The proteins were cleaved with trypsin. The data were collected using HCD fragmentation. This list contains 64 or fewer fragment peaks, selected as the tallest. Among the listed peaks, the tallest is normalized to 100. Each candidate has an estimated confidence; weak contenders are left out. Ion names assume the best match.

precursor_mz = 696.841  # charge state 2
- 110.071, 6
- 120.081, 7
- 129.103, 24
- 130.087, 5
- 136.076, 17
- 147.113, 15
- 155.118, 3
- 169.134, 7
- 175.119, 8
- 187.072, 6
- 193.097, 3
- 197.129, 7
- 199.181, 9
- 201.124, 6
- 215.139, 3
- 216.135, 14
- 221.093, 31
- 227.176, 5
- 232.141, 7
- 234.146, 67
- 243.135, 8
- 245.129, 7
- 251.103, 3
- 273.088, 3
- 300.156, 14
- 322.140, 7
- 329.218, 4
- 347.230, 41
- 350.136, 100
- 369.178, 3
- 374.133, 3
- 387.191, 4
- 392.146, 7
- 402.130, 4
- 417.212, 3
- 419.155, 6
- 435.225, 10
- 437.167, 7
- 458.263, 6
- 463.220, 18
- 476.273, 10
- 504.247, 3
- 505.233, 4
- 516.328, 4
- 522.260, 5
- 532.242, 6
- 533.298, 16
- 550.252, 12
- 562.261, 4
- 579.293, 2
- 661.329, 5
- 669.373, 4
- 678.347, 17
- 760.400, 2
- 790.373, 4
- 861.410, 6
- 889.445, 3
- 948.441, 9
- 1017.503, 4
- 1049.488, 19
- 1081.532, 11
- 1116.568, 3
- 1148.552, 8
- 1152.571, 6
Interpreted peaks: 175.12 y1 | 232.14 y2 | 562.26 y5 | 661.33 y6 | 790.37 y7 | 861.41 y8 | 948.44 y9 | 1049.49 y10 | 1148.55 y11 | 245.13 b2 | 120.08 Imm-F
Matches: {"FPVTSAEVSQDGR": "highly likely"}
PTMs: none | Monoisotopic mass: 1391.6681 Da | Observed mass: 1391.667 Da